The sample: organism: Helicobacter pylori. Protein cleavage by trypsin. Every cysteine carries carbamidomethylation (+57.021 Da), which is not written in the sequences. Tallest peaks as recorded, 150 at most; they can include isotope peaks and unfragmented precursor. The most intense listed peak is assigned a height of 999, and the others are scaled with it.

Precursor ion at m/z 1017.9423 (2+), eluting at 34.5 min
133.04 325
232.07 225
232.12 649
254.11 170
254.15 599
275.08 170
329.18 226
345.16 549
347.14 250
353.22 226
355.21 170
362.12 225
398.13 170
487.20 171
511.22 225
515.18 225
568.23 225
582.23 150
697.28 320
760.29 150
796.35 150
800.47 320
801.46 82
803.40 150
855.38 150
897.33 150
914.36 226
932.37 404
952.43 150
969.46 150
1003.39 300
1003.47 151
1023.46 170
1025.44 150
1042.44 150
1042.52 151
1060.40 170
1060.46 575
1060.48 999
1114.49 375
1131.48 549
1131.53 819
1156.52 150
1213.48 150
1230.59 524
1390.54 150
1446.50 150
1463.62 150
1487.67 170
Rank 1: IACVSNCVAPCNRGEEAK
Reliability: 0.90
Formula: C80H135N27O29S3
Calculated monoisotopic mass: 2033.9081 Da
Share of listed intensity explained: 34%
Cleavages seen: 6 of 17
Residues the ladder does not order: I1-C3, S5-C7, P10-C11, N12-K18
Marked peaks:
mz,ion
803.40,y7
1060.48,y9
1131.53,y10
1230.59,y11
796.35,y14²⁺
345.16,b3
329.18,y3-H2O
1114.49,y10-NH3
952.43,y17-H2O²⁺
347.14,internal CVS
133.04,imm(C(cam))